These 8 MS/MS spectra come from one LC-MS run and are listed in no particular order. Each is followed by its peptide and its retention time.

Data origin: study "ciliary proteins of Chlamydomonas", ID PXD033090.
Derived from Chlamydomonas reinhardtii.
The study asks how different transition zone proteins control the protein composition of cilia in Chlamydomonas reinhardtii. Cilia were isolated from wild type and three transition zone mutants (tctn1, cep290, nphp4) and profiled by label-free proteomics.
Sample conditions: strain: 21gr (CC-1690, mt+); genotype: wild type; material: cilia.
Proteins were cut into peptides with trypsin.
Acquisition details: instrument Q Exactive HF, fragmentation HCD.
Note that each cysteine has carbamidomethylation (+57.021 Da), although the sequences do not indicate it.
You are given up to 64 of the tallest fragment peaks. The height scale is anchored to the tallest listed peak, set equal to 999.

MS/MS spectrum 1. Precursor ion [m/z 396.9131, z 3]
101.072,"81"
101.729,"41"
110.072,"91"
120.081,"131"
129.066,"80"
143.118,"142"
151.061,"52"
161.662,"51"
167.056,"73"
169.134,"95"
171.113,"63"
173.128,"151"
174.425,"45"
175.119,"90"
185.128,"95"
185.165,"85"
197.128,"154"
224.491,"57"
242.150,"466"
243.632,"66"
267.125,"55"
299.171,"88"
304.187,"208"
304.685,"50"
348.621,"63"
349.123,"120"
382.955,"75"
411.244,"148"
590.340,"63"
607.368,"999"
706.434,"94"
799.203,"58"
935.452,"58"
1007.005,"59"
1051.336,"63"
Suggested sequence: AGLGALVPVHVR, very strong
What each peak is:
mz,ion
175.119,y1
411.244,y3
607.368,y5
304.187,y5^2
706.434,y6
129.066,b2
242.150,b3
299.171,b4
590.340,y5-NH3
101.072,a2
143.118,int GL-CO
169.134,int VP-CO
171.113,int GL
185.128,int AL
197.128,int VP
110.072,imm. H
Elution time: 95.0 minutes

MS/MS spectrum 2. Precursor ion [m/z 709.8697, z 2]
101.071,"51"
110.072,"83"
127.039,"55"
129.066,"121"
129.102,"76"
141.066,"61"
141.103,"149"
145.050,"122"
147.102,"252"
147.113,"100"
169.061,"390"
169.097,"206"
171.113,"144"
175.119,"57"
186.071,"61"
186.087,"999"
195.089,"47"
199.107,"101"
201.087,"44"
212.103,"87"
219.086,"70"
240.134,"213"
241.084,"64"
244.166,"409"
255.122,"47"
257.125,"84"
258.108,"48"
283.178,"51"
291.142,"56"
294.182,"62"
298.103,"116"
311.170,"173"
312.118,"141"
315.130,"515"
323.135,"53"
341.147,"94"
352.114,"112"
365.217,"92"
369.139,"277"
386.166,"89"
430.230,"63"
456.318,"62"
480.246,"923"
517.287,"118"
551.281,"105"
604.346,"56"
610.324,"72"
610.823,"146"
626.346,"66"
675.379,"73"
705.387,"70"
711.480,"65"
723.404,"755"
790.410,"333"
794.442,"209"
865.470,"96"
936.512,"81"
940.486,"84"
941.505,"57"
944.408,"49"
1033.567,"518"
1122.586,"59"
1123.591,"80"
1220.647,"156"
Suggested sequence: GQEAPAAAPPVADPK, very strong
What each peak is:
mz,ion
147.113,y1
244.166,y2
430.230,y4
626.346,y6
723.404,y7
794.442,y8
865.470,y9
936.512,y10
1033.567,y11
517.287,y11^2
186.087,b2
315.130,b3
386.166,b4
129.102,y1-H2O
705.387,y7-H2O
169.061,b2-NH3
298.103,b3-NH3
369.139,b4-NH3
141.103,int AP-CO
169.097,int AP
171.113,int VA
201.087,int EA
240.134,int APA
258.108,int QE
294.182,int PPV
311.170,int APAA
365.217,int APPV
480.246,int PPVAD
101.071,imm. Q
Elution time: 32.0 minutes

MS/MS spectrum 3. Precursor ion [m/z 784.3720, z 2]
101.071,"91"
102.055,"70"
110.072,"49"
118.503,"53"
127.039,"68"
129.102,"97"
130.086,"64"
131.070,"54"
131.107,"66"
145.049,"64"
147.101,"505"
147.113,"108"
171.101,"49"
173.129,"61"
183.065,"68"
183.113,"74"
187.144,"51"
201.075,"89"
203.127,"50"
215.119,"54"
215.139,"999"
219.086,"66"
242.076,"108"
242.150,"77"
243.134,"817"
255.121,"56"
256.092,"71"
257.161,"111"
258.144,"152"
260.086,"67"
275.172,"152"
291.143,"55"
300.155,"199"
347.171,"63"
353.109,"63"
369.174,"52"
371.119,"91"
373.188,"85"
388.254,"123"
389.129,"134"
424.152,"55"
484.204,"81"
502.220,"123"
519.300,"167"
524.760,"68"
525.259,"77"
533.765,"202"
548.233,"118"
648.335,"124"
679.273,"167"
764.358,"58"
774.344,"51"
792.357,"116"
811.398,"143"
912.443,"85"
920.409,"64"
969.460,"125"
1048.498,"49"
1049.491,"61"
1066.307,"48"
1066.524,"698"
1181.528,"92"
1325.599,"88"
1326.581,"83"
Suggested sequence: LEGSDPGTYEMIQK, very strong
What each peak is:
mz,ion
147.113,y1
275.172,y2
388.254,y3
519.300,y4
648.335,y5
811.398,y6
912.443,y7
969.460,y8
1066.524,y9
533.765,y9^2
1181.528,y10
1325.599,y12
243.134,b2
300.155,b3
502.220,b5
920.409,b9
129.102,y1-H2O
130.086,y1-NH3
257.161,y2-H2O
258.144,y2-NH3
1048.498,y9-H2O
1049.491,y9-NH3
524.760,y9-H2O^2
525.259,y9-NH3^2
369.174,b4-H2O
484.204,b5-H2O
215.139,a2
242.076,int GSD-H2O
242.150,int IQ
260.086,int GSD
373.188,int MIQ
389.129,int EGSD
424.152,int YEM
548.233,int PGTYE
679.273,int PGTYEM
101.071,imm. Q
102.055,imm. E
Elution time: 60.3 minutes

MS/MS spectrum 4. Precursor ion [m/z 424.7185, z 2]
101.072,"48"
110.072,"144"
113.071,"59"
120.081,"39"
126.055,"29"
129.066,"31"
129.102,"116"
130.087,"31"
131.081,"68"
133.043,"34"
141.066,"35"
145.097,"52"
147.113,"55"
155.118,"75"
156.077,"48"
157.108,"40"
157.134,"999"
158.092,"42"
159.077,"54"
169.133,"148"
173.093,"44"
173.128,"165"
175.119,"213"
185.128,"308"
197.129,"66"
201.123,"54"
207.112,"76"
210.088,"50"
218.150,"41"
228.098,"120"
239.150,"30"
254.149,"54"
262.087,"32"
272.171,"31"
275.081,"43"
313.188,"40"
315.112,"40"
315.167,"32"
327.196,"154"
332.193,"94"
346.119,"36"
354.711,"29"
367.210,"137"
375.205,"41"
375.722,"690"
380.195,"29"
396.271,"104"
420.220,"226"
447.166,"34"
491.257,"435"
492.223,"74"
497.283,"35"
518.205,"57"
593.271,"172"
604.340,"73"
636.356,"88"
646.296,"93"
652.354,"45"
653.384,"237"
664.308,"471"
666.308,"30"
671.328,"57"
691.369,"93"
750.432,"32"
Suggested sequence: ALATCNAK, very strong
What each peak is:
mz,ion
147.113,y1
218.150,y2
332.193,y3
492.223,y4
593.271,y5
664.308,y6
185.128,b2
129.102,y1-H2O
130.087,y1-NH3
201.123,y2-NH3
315.167,y3-NH3
646.296,y6-H2O
380.195,y7-H2O^2
157.134,a2
346.119,int CNA
447.166,int ATCN
133.043,imm. C(cam)
Elution time: 4.2 minutes

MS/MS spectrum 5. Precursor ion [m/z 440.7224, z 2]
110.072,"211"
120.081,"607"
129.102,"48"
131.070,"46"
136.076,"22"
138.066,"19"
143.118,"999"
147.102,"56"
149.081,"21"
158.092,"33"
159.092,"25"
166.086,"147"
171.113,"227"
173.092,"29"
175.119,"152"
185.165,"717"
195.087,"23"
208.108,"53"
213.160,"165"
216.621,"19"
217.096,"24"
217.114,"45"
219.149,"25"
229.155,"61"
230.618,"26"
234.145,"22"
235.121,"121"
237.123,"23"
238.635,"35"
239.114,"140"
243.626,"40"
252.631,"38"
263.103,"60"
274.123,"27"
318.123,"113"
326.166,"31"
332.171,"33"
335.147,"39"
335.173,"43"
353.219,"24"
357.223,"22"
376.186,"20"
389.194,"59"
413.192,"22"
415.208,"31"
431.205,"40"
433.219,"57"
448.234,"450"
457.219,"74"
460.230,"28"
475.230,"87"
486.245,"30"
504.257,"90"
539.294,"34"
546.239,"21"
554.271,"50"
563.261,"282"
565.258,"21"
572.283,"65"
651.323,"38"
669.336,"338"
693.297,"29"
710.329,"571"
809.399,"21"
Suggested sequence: AVFDLCR, very strong
What each peak is:
mz,ion
175.119,y1
335.147,y2
448.234,y3
563.261,y4
710.329,y5
809.399,y6
171.113,b2
158.092,y1-NH3
318.123,y2-NH3
431.205,y3-NH3
546.239,y4-NH3
693.297,y5-NH3
143.118,a2
263.103,int FD
274.123,int LC
376.186,int FDL
120.081,imm. F
Elution time: 52.6 minutes

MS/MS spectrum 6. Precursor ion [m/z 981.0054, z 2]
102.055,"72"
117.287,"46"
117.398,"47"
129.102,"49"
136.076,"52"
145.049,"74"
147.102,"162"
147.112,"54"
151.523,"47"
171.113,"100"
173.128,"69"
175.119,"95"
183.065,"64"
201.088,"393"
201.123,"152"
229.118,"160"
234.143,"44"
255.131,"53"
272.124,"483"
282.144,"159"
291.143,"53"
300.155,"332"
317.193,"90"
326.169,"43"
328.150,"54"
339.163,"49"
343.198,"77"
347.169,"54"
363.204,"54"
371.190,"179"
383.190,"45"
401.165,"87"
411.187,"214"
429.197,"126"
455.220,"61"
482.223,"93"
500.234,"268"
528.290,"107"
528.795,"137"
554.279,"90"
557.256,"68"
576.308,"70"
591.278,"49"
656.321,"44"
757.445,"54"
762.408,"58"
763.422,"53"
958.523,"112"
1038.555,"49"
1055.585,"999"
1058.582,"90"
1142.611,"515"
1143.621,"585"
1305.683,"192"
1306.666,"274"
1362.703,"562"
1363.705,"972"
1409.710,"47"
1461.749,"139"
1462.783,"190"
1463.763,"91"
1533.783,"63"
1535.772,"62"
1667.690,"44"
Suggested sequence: EVAEAVGYSPPVSVTSAAAR, very strong
What each peak is:
mz,ion
175.119,y1
317.193,y3
576.308,y6
762.408,y8
958.523,y10
1055.585,y11
528.290,y11^2
1142.611,y12
1305.683,y13
1362.703,y14
1461.749,y15
229.118,b2
300.155,b3
429.197,b4
500.234,b5
656.321,b7
1038.555,y11-NH3
282.144,b3-H2O
411.187,b4-H2O
482.223,b5-H2O
102.055,a1
201.123,a2
171.113,int VA
201.088,int AE
272.124,int AEA
371.190,int VAEA
136.076,imm. Y
528.795,y11^2 13C
1143.621,y12 13C
Elution time: 103.6 minutes

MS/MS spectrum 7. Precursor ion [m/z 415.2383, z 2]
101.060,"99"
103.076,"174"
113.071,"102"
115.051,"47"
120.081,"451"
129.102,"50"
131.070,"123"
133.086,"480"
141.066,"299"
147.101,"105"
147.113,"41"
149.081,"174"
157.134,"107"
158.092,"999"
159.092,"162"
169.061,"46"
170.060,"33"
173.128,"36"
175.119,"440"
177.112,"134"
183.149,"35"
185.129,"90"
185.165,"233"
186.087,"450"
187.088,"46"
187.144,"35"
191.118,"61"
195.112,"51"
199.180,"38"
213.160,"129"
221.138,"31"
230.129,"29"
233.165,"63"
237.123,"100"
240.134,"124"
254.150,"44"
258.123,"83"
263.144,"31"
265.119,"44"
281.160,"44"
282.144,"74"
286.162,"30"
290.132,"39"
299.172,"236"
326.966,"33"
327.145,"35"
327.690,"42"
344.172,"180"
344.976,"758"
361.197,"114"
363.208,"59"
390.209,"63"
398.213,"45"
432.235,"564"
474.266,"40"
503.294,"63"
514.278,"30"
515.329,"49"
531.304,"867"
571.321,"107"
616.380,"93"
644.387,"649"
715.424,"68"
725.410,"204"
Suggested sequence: NALVAWR, very strong
What each peak is:
mz,ion
175.119,y1
361.197,y2
432.235,y3
531.304,y4
644.387,y5
715.424,y6
186.087,b2
299.172,b3
344.172,y2-NH3
514.278,y4-NH3
169.061,b2-NH3
281.160,b3-H2O
282.144,b3-NH3
158.092,a2
157.134,int AL-CO
185.129,int AL
185.165,int LV-CO
213.160,int LV
230.129,int AW-CO
258.123,int AW
159.092,imm. W
Elution time: 49.0 minutes

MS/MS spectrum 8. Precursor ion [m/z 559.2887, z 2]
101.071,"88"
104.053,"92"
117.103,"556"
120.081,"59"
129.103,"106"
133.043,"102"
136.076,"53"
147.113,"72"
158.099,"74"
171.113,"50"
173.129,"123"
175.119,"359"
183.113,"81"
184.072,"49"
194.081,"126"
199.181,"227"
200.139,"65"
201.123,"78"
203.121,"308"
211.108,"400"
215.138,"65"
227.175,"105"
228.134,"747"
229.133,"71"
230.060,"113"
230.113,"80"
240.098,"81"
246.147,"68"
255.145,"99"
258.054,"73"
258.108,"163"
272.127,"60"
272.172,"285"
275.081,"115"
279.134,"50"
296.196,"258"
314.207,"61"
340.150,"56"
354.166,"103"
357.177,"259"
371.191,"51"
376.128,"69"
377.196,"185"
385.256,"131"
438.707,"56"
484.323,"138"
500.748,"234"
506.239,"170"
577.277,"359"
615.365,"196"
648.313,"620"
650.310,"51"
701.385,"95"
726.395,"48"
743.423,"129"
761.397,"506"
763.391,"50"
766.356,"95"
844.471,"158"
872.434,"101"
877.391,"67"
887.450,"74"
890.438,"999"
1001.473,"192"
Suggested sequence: VQELAAEMAR, very strong
What each peak is:
mz,ion
175.119,y1
377.196,y3
506.239,y4
577.277,y5
648.313,y6
761.397,y7
890.438,y8
228.134,b2
357.177,b3
1001.473,y9-NH3
500.748,y9-H2O^2
211.108,b2-NH3
340.150,b3-NH3
200.139,a2
230.113,int QE-CO
240.098,int QE-H2O
258.108,int QE
371.191,int QEL
101.071,imm. Q
104.053,imm. M
Elution time: 34.0 minutes